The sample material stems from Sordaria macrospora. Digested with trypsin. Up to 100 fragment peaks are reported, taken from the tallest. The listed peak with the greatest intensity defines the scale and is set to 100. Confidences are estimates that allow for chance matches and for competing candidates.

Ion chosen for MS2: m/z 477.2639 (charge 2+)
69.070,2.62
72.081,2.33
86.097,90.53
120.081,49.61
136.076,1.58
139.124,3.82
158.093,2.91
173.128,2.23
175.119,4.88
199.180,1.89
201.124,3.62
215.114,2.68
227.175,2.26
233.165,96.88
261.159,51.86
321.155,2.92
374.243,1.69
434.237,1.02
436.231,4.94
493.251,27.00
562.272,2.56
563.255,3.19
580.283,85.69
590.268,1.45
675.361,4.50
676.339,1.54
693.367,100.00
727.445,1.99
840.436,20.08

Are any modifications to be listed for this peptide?
No modification to report.

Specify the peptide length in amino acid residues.
Length: 9 residues.

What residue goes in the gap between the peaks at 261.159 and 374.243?
The interval measures 113.084 and matches leucine or isoleucine (L/I), residue mass 113.084.

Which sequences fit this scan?
IFLSGGFGR
Confidence in the match: 0.99

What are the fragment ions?
175.119 y1 | 436.231 y4 | 493.251 y5 | 580.283 y6 | 693.367 y7 | 840.436 y8 | 261.159 b2 | 374.243 b3 | 158.093 y1-NH3 | 215.114 y2-NH3 | 562.272 y6-H2O | 563.255 y6-NH3 | 675.361 y7-H2O | 676.339 y7-NH3 | 233.165 a2 | 173.128 int(LS-CO) | 201.124 int(LS) | 86.097 Imm-L/I | 120.081 Imm-F